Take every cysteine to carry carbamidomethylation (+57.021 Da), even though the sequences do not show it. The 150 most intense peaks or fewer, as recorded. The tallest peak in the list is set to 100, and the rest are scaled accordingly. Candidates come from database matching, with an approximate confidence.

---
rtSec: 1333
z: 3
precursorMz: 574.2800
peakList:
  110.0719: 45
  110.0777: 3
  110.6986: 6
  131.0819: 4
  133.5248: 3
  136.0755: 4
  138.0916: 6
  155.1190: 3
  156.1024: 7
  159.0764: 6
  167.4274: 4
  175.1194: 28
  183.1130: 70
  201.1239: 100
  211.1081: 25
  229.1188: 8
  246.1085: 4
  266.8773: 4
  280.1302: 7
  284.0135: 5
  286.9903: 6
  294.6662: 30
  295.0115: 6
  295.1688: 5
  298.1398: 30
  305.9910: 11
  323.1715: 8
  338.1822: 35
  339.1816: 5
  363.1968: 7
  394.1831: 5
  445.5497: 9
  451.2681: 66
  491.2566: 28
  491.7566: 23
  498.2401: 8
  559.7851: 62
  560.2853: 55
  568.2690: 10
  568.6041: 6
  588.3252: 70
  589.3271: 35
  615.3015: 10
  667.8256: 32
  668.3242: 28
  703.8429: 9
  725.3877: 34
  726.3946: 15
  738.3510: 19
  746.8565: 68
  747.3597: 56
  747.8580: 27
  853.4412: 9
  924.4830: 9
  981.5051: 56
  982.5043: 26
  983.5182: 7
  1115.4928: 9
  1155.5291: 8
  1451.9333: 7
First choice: EVSASEHGAQHHIYR
ID confidence: near certain, 99%
Chemical formula: C73H109N25O24
Monoisotopic mass: 1719.8077 Da
Share of listed intensity explained: 85%
Bond coverage: 11 of 14
Order taken from the database: E1-V2, S3-A4, S5-E6
What each peak is: 110.0719 imm(H), 131.0819 internal SA-28, 136.0755 imm(Y), 159.0764 internal SA, 175.1194 y1, 201.1239 a2, 211.1081 b2-18, 229.1188 b2, 246.1085 internal SAS, 294.6662 y4^2, 295.1688 y4^2+i, 298.1398 b3-18, 338.1822 y2, 363.1968 y5^2, 394.1831 internal HGAQ, 451.2681 y3, 491.2566 y8^2, 491.7566 y8^2+i, 498.2401 y13^3, 559.7851 y9^2, 560.2853 y9^2+i, 568.2690 parent-18^3, 568.6041 parent-18^3+i, 588.3252 y4, 589.3271 y4+i, 615.3015 y10-18^2, 667.8256 y11^2, 668.3242 y11^2+i, 725.3877 y5, 726.3946 y5+i, 738.3510 y13-17^2, 746.8565 y13^2, 747.3597 y13^2+i, 747.8580 y13^2+2i, 853.4412 y6, 924.4830 y7, 981.5051 y8, 982.5043 y8+i, 1115.4928 b11-18

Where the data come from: This one is from Homo sapiens. For these spectra the fragmentation method was HCD.